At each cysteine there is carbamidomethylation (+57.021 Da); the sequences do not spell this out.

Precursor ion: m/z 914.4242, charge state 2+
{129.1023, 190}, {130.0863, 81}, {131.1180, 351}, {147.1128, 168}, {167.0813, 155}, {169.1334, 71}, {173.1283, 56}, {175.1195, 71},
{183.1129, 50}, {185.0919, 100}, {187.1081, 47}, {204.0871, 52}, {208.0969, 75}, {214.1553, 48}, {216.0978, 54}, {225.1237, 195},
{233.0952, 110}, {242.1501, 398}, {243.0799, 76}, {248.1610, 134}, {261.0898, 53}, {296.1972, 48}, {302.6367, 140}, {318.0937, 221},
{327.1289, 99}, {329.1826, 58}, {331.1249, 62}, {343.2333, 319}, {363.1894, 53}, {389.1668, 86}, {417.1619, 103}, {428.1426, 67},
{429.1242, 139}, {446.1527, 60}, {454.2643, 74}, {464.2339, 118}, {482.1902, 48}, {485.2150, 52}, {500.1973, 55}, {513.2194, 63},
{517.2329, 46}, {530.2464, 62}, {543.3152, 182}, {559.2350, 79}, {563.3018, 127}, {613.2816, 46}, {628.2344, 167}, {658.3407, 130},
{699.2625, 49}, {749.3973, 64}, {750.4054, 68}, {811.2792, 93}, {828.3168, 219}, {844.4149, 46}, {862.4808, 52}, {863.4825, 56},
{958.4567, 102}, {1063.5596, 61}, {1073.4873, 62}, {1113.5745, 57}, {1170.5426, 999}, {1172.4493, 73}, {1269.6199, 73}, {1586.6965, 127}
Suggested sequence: LQSDDVPDNWDAEPVK
Conf.: secure, 99%
Monoisotopic mass: 1826.8323 Da
Bonds covered: 11 of 15
Protein match: Protein disulfide-isomerase (EmuJ_000094600, A0A087VY02)
Organism: Echinococcus multilocularis
Specificity: one end was not made by the enzyme
Interpreted peaks:
| m/z | ion |
|---|---|
| 129.1023 | y1-H2O |
| 130.0863 | y1-NH3 |
| 147.1128 | y1 |
| 214.1553 | a2 |
| 216.0978 | internal QS |
| 225.1237 | b2-NH3 |
| 242.1501 | b2 |
| 318.0937 | internal SDD |
| 327.1289 | internal PDN |
| 329.1826 | b3 |
| 331.1249 | internal QSD |
| 343.2333 | y3 |
| 417.1619 | internal SDDV |
| 446.1527 | internal QSDD |
| 454.2643 | y4-H2O |
| 543.3152 | y5 |
| 559.2350 | b5 |
| 628.2344 | internal PDNWD |
| 658.3407 | y6 |
| 844.4149 | y7 |
| 958.4567 | y8 |
| 1073.4873 | y9 |
| 1170.5426 | y10 |
| 1269.6199 | y11 |
| 1586.6965 | y14 |

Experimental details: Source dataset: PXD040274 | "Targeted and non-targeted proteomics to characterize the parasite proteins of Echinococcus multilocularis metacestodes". Organism(s): Echinococcus multilocularis. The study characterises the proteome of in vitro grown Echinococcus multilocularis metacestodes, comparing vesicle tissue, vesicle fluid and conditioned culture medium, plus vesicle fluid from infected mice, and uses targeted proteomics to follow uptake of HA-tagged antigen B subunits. The sample: material: metacestode vesicle tissue; method: nanoLC C18, Q Exactive, data-dependent label-free. Digestion: trypsin. The peptide ions were fragmented by HCD.